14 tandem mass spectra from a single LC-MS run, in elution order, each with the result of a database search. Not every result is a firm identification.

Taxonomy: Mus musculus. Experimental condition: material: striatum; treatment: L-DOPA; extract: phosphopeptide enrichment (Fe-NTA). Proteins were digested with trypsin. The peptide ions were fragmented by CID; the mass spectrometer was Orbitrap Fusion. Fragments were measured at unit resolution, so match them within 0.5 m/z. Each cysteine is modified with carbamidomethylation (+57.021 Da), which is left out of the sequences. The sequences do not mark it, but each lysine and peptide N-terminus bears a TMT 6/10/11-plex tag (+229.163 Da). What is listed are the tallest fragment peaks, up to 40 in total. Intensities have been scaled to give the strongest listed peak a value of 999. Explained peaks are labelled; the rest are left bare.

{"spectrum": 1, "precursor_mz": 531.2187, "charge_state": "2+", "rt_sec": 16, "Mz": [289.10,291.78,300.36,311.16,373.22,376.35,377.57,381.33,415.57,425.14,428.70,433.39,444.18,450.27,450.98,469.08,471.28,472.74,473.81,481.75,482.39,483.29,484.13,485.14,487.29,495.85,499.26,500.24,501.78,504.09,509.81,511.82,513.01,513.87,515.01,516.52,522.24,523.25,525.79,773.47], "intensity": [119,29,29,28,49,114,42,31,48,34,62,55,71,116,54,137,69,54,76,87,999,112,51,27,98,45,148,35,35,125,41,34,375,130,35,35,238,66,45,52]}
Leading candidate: unidentified

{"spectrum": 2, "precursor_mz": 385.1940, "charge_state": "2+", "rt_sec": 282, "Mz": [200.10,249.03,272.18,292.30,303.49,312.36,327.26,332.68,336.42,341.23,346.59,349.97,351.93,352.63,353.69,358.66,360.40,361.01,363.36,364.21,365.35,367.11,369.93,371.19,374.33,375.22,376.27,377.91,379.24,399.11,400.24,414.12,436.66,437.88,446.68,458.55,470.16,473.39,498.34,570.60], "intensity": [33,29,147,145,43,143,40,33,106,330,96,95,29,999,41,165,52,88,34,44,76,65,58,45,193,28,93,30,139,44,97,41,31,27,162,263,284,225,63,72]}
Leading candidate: none found

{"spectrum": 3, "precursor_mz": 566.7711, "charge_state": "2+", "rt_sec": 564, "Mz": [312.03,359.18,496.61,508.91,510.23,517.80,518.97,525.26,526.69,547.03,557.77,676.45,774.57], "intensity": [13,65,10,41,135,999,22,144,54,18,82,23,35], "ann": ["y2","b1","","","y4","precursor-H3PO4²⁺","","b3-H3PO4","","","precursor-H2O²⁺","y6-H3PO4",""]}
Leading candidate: EPS(+79.97)PTHR (65%); else something else (35%)

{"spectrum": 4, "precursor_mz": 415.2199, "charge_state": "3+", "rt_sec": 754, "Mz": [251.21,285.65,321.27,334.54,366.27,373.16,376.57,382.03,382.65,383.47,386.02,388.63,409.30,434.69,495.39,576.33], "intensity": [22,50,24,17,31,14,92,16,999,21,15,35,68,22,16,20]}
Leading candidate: not identified

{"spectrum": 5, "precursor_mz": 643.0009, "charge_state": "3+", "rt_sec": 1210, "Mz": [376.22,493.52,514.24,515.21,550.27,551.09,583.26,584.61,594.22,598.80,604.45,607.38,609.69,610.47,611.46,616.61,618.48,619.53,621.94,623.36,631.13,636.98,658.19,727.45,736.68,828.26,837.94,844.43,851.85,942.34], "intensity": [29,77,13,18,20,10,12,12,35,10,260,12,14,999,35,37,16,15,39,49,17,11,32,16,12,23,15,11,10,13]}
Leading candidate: unidentified

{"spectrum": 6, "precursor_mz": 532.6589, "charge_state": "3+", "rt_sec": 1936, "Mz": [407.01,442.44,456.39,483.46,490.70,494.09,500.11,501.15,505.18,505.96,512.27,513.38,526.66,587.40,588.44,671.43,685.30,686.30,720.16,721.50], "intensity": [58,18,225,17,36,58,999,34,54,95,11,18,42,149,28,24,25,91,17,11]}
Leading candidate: not identified

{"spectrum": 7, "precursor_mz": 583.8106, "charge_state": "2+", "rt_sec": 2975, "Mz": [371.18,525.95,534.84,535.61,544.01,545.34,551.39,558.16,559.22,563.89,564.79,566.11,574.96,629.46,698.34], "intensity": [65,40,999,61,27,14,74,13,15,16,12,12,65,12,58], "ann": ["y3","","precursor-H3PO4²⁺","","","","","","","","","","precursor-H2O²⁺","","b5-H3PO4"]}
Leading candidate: ANTLS(+79.97)PVR (35%); else something else (65%)

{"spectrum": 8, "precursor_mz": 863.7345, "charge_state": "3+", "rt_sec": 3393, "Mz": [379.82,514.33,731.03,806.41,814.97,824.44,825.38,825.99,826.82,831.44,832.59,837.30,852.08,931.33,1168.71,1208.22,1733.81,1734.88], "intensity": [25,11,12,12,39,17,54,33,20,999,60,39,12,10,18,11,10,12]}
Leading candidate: no confident match

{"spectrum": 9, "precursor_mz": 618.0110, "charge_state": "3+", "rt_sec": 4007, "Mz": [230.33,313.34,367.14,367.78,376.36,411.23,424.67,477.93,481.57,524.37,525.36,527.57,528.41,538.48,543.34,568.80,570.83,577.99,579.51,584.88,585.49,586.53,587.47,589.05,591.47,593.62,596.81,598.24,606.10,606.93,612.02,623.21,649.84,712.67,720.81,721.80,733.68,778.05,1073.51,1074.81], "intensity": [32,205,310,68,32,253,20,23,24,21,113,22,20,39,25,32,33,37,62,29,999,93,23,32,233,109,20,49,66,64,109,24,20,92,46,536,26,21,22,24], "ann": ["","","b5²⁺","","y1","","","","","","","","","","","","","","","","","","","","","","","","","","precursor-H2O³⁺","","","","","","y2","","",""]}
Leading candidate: NNM(+15.99)GAQEEKK (30%); else something else (70%)

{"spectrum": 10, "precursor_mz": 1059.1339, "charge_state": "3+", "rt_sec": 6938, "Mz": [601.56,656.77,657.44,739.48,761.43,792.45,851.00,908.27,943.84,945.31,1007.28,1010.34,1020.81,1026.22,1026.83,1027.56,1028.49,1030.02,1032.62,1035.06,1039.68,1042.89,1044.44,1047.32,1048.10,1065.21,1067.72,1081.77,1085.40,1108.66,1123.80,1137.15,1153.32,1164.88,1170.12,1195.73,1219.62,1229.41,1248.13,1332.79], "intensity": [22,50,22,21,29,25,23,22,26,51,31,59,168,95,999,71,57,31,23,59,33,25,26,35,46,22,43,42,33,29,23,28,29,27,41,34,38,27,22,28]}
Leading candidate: no reliable match

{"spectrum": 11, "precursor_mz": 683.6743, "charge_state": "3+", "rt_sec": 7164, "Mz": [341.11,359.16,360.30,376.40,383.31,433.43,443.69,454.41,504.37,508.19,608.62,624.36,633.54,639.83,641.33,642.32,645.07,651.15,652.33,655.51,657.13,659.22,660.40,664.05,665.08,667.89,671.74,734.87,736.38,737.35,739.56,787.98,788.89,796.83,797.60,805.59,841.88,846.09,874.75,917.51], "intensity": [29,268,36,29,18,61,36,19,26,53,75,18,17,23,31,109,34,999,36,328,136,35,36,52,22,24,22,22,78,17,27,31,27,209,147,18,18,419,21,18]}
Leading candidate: no confident match

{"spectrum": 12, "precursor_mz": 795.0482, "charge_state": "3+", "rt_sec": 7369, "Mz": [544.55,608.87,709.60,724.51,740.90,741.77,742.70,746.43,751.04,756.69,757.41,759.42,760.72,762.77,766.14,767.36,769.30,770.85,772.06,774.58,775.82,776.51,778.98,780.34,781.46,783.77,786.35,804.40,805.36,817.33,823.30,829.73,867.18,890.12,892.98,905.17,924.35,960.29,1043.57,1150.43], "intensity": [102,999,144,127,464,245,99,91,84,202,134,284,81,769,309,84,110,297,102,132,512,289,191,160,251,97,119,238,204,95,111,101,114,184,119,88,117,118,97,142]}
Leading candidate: none found

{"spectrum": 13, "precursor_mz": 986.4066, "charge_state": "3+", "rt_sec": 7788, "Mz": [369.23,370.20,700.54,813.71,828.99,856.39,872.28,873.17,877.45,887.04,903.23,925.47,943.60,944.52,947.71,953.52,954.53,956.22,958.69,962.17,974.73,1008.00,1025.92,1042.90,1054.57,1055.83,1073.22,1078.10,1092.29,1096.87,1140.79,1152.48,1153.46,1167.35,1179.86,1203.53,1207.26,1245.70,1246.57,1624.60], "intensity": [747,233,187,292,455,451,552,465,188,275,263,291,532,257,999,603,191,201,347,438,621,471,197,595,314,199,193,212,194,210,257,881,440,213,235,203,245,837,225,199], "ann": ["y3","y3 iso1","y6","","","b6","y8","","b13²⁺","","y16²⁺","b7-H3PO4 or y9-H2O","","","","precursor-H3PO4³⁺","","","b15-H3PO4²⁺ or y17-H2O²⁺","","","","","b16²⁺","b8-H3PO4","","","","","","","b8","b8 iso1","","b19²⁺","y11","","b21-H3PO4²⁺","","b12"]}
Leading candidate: AGEQQLS(+79.97)EPEDMEMEAGDTDDPPR via the M+1 peak (90%)
Chemical formula: C113[13C]4H184N30[15N]O52PS2
Explained intensity: 51%

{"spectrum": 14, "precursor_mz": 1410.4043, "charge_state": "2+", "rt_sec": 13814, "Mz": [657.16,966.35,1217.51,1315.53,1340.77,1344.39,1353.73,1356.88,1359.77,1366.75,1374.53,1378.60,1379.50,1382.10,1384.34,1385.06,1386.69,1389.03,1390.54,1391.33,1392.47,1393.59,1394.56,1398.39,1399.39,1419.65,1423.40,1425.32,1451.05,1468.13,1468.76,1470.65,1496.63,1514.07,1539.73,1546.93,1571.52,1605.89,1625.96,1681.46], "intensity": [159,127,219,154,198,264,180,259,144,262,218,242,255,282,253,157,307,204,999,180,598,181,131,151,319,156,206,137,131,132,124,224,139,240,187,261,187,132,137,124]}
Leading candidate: no reliable match